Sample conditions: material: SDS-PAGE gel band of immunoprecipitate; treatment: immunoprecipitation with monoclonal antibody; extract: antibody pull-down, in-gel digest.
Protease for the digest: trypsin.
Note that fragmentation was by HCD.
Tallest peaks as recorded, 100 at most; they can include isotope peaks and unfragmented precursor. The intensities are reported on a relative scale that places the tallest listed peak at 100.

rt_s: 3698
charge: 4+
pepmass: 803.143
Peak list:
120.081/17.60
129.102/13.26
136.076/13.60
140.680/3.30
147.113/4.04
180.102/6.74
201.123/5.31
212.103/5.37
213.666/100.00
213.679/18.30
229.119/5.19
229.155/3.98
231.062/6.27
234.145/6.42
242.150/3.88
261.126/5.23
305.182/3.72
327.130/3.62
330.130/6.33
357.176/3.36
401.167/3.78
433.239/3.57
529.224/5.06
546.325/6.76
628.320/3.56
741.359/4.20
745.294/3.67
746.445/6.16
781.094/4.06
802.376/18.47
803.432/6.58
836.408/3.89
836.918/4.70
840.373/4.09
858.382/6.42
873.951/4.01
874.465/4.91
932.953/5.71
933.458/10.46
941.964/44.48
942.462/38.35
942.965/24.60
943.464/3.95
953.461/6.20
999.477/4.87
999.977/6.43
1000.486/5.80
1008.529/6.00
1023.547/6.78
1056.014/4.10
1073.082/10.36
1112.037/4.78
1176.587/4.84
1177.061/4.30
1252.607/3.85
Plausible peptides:
#1 DDVAQTDLLQIDPNFGSKEDFDSLLQSAK	confident
Molecular formula: C139H217N35O52; Explained intensity: 56%; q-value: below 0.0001; Order not shown by the fragments: T6-D7, L9-Q10, P13-N14, F15-K18, E19-D20, F21-D22, S23-L24, S27-A28
Annotation: [(941.964, "y(17)++"), (942.462, "y(17)++ 13C"), (942.965, "y(17)++ 13C2"), (120.081, "imm F"), (129.102, "y(1)-H2O"), (933.458, "y(17)-NH3++"), (546.325, "y(5)"), (999.977, "y(18)++ 13C"), (858.382, "b(8)"), (330.130, "b(3)"), (231.062, "b(2)"), (953.461, "b(9)-H2O"), (746.445, "y(7)"), (1008.529, "y(9)"), (1000.486, "y(18)++ 13C2"), (932.953, "y(17)-H2O++"), (212.103, "int PN"), (201.123, "y(2)-NH3"), (229.119, "int DL"), (529.224, "b(5)"), (999.477, "y(18)++"), (1176.587, "y(21)++"), (1056.014, "y(19)++"), (840.373, "b(8)-H2O"), (147.113, "y(1)"), (943.464, "y(17)++ 13C3"), (836.408, "y(15)++"), (242.150, "int LQ"), (1252.607, "y(11)"), (401.167, "b(4)"), (305.182, "y(3)"), (745.294, "b(7)"), (327.130, "int DPN"), (433.239, "y(4)"), (628.320, "y(17)+++"), (357.176, "int QID")]